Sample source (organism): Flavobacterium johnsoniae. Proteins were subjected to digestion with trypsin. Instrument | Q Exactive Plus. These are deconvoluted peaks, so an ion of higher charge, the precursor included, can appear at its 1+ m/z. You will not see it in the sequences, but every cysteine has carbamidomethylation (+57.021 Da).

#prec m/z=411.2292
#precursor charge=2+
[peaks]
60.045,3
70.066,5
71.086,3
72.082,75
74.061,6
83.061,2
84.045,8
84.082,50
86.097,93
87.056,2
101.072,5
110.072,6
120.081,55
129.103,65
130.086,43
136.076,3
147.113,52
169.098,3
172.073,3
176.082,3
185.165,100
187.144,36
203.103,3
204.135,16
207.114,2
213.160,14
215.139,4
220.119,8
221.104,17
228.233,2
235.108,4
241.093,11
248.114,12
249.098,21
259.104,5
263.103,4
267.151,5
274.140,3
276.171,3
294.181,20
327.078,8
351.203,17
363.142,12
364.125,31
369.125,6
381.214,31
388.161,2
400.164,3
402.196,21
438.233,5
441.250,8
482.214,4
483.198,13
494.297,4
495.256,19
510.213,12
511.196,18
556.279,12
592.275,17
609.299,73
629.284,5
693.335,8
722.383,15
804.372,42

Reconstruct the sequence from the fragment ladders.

The precursor at m/z 411.2292, charge 2+, has a neutral mass of 820.444 Da.

y ions read from the C-terminal end; the starting point is water plus a proton (19.018):
y1 147.113: +128.095 = K
y2 204.135: +57.022 = G
y3 351.203: +147.068 = F
y4 438.233: +87.030 = S
y5 495.256: +57.023 = G
y6 609.299: +114.043 = N
y7 722.383: +113.084 = L/I
From: last y ion; to: whole peptide (MH+); difference: 99.07 = V

The match is VINGSFGK (calculated mass 820.444 Da). The masses do not tell L from I, so that choice is not read from the ladders.

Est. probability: 0.99
Peak annotations: 147.113 [y1]; 204.135 [y2]; 351.203 [y3]; 438.233 [y4]; 495.256 [y5]; 609.299 [y6]; 722.383 [y7]; 213.160 [b2]; 129.103 [y1-H2O]; 130.086 [y1-NH3]; 592.275 [y6-NH3]; 185.165 [a2]; 172.073 [int. NG]; 207.114 [int. SF-CO]; 235.108 [int. SF]; 241.093 [int. NGS-H2O]; 259.104 [int. NGS]; 60.045 [immonium S]; 72.082 [immonium V]; 84.082 [immonium K-NH3]; 86.097 [immonium L/I]; 87.056 [immonium N]; 120.081 [immonium F]